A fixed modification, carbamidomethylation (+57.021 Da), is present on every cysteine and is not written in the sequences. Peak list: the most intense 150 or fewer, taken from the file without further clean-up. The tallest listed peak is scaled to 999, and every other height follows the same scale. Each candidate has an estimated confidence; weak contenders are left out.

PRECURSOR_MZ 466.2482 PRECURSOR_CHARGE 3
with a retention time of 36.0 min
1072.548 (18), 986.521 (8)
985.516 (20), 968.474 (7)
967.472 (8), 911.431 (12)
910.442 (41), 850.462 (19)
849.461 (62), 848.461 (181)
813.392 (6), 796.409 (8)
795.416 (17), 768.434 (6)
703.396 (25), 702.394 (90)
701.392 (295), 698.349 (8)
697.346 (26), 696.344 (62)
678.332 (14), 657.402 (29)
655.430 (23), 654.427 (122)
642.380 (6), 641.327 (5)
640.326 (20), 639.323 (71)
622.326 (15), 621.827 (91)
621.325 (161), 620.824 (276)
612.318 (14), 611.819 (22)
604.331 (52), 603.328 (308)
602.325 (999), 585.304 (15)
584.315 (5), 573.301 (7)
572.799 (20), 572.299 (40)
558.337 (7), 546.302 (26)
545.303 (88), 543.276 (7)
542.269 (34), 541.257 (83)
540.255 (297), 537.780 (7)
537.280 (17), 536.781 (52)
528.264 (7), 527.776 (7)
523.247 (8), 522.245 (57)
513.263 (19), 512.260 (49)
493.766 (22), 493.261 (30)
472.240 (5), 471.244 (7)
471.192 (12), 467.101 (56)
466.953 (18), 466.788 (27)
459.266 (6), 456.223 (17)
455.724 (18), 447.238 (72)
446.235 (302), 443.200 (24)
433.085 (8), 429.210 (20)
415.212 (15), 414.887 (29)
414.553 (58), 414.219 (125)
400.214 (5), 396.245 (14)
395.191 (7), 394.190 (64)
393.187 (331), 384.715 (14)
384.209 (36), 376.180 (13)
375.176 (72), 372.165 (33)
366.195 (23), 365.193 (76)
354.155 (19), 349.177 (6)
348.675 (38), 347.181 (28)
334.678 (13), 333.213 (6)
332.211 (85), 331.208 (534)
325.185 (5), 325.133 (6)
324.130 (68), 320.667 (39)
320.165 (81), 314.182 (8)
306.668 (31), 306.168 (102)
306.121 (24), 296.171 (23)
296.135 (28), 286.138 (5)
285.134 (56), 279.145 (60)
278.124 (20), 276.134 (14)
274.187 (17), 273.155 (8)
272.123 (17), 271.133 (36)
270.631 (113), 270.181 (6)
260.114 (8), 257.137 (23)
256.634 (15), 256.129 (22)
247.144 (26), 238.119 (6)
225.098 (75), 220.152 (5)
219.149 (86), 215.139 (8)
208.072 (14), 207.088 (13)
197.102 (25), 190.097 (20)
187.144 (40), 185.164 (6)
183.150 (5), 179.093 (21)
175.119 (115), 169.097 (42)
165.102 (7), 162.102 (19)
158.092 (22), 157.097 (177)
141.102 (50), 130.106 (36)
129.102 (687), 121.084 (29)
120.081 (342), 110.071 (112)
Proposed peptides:
#1 GVPASHFVGVDGVR: almost certain
Elemental formula: C62H97N19O18; Theoretical neutral mass: 1395.7259 Da; Precursor error: -2.2 ppm; Intensity explained: 81%
Marked peaks: 110.071 imm(H), 120.081 imm(F), 121.084 imm(F) iso1, 129.102 a2, 130.106 a2 iso1, 141.102 internal-PA-28, 157.097 b2, 158.092 y1-17, 169.097 internal-PA, 175.119 y1, 197.102 internal-SH-28, 207.088 internal-SH-18, 219.149 internal-FV-28, 220.152 internal-FV-28 iso1, 225.098 internal-SH, 238.119 internal-PAS-18, 247.144 internal-FV, 256.129 internal-PAS, 257.137 internal-HF-28, 272.123 internal-GVD, 273.155 y5^2, 274.187 y2, 278.124 internal-ASH-18, 285.134 internal-HF, 286.138 internal-HF iso1, 296.135 internal-ASH, 314.182 y3-17, 325.185 b4, 331.208 y3, 332.211 y3 iso1, 333.213 y3 iso2, 348.675 b7^2, 349.177 b7^2 iso1, 354.155 internal-SHF-18, 372.165 internal-SHF, 393.187 internal-PASH, 394.190 internal-PASH iso1, 395.191 internal-PASH iso2, 414.219 y12^3, 414.553 y12^3 iso1, 414.887 y12^3 iso2, 429.210 y4-17, 443.200 internal-ASHF, 446.235 y4, 447.238 y13^3, 493.261 y9^2, 493.766 y9^2 iso1, 527.776 y10-18^2, 528.264 y10-17^2, 536.781 y10^2, 537.280 y10^2 iso1, 537.780 y10^2 iso2, 540.255 internal-PASHF, 541.257 internal-PASHF iso1, 545.303 y5, 546.302 y5 iso1, 572.299 y11^2, 572.799 y11^2 iso1, 573.301 y11^2 iso2, 584.315 y6-18, 602.325 y6, 603.328 y6 iso1, 604.331 y6 iso2, 611.819 b13^2, 612.318 b13^2 iso1, 620.824 y12^2, 621.325 y12^2 iso1, 621.827 y12^2 iso2, 622.326 y12^2 iso3, 639.323 internal-PASHFV, 640.326 internal-PASHFV iso1, 641.327 internal-PASHFV iso2, 678.332 b7-18, 696.344 b7, 697.346 b7 iso1, 698.349 b7 iso2, 701.392 y7, 702.394 y7 iso1, 703.396 y7 iso2, 795.416 b8, 848.461 y8, 849.461 y8 iso1, 850.462 y8 iso2, 985.516 y9, 986.521 y9 iso1, 1072.548 y10

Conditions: Sample origin: Homo sapiens. Fragmentation: HCD.